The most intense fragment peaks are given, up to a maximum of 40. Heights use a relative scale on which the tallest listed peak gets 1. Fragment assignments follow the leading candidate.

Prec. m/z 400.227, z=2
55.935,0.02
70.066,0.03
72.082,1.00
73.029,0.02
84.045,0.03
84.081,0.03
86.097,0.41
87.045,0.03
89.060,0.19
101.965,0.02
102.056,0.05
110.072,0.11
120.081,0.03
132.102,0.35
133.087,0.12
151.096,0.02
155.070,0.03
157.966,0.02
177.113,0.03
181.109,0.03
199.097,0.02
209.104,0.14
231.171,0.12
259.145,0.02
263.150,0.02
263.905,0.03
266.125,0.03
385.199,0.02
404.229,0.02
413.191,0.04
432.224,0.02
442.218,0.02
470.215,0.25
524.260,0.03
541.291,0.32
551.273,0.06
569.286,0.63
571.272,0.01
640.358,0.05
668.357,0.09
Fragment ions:
72.082	immonium V
86.097	immonium L/I
110.072	immonium H
120.081	immonium F
132.102	y1
181.109	a2
209.104	b2
231.171	y2
266.125	b3
385.199	a4
413.191	b4
442.218	a5
470.215	b5
541.291	a6
551.273	b6-H2O
569.286	b6
640.358	a7
668.357	b7
Match: HAGFGVVL
Posterior probability: 99%
Modifications: none
Calculated monoisotopic mass: 798.4388 Da
Explained intensity: 82%
Protein match: Arginine--tRNA ligase, cytoplasmic (RARS1, P54136)
Taxon: Homo sapiens

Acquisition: Sample origin: Homo sapiens. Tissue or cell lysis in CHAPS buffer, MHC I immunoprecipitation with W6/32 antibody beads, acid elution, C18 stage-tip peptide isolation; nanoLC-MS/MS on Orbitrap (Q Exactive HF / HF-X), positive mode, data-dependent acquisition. Recorded for this sample: extract: MHC class I immunoprecipitated peptides. Digestion enzyme: none used.